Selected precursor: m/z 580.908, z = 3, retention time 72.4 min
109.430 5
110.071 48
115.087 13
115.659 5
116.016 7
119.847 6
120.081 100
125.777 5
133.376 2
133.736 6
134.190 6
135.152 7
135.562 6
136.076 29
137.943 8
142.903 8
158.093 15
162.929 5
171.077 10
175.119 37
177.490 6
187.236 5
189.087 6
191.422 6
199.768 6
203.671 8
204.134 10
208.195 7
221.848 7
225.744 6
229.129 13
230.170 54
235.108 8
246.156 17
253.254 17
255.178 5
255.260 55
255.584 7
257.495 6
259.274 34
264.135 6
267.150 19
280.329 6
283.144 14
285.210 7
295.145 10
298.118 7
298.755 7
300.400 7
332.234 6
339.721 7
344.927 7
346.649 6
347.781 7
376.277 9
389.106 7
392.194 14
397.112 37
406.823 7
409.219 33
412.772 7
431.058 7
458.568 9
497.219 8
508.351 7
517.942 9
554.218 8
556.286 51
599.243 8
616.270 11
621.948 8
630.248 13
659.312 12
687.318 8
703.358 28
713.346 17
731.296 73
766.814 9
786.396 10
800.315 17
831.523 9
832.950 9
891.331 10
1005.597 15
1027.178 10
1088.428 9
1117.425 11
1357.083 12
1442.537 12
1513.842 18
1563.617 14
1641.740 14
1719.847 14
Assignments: 175.12: y1, 246.16: y2, 409.22: y3, 556.29: y4, 703.36: y5, 616.27: b5, 731.30: b6, 891.33: b7, 158.09: y1-NH3, 229.13: y2-NH3, 392.19: y3-NH3, 786.40: y6-CH4SO, 554.22: y8-H2O^2, 599.24: b5-NH3, 189.09: a2, 120.08: immonium F, 136.08: immonium Y
Ranked matches:
1. TDRENDC[Carbamidomethyl]M[Oxidation]FFYAR: 99%
Mods: carbamidomethylation on C7 and oxidation on M8 | Intensity explained: 35% | Cleavages seen: 8 of 12 | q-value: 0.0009 | Source protein: C-type lectin domain-containing protein (MGAL_10B083341, A0A8B6HSJ7) | Position in protein: 173-185 | Order not fixed by the main ion series: T1-N5

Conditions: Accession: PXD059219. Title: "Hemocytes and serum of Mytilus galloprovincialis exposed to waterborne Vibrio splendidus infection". The sample comes from Mytilus galloprovincialis. Digested with trypsin. MS/MS acquired on LTQ Orbitrap Elite.